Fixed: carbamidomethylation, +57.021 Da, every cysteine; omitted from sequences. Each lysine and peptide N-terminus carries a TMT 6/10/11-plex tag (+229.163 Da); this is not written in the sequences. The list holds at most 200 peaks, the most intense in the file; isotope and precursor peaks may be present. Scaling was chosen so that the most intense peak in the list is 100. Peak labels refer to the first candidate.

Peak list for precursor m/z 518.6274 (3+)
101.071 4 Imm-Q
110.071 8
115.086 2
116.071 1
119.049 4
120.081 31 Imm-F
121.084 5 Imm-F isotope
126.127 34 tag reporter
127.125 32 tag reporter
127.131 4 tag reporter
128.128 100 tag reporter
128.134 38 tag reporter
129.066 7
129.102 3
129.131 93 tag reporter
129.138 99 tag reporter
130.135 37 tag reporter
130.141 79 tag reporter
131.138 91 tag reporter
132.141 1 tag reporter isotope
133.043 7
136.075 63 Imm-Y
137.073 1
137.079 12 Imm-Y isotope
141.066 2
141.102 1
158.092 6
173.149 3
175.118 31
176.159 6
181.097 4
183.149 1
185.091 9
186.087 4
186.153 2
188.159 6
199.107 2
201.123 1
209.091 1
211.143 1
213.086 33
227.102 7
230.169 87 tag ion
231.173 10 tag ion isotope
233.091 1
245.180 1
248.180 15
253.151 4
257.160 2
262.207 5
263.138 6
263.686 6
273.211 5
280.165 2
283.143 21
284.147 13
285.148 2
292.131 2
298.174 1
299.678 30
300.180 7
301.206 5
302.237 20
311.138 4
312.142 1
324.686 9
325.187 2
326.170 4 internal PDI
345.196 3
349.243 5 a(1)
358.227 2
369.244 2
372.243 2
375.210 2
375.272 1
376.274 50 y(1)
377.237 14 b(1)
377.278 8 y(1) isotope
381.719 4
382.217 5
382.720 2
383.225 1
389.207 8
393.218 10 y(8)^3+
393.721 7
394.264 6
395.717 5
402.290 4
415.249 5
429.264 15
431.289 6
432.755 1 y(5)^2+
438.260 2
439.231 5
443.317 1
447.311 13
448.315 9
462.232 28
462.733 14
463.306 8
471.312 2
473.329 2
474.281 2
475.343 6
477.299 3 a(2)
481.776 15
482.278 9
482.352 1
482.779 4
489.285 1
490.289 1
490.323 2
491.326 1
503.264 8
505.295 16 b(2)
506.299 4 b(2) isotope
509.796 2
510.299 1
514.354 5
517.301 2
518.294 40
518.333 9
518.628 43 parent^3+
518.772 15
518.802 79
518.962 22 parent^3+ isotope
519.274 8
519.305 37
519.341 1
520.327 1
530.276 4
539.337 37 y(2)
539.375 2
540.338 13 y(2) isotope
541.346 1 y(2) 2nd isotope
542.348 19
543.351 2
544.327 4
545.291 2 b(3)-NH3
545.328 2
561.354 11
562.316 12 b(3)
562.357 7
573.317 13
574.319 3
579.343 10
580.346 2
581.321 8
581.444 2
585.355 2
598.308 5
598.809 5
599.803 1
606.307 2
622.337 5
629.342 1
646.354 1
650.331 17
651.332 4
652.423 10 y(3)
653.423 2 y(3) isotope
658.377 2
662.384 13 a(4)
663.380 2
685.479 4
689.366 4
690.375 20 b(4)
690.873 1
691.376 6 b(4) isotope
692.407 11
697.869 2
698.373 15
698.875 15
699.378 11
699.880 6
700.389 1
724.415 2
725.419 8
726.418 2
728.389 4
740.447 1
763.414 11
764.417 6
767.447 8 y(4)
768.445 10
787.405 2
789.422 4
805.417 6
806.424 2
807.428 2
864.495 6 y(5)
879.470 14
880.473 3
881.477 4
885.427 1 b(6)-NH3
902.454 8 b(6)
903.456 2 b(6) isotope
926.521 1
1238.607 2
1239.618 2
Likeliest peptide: FQGQPDIYK (prob. 0.99)
Modified residues: only the fixed ones
Chemical formula: C67[13C]8H114N14[15N]2O19
Precursor mass error: -3.3 ppm
Cleavages seen: 8 of 8
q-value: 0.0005
Protein: Paired amphipathic helix protein Sin3a (Sin3a, Q60520)
Precursor neutral mass: 1552.860 Da
Order not fixed by the main ion series: none

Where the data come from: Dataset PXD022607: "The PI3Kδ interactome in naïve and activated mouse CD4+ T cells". The origin of the sample is Mus musculus. Recorded for this sample: material: CD4+ T cell blasts; extract: streptavidin affinity purification; mixed: p110δ-AviTag vs control pull-down, unstimulated vs TCR-stimulated. Enzyme: trypsin. Mass spectrometer: Q Exactive Plus. Fragmentation method: HCD.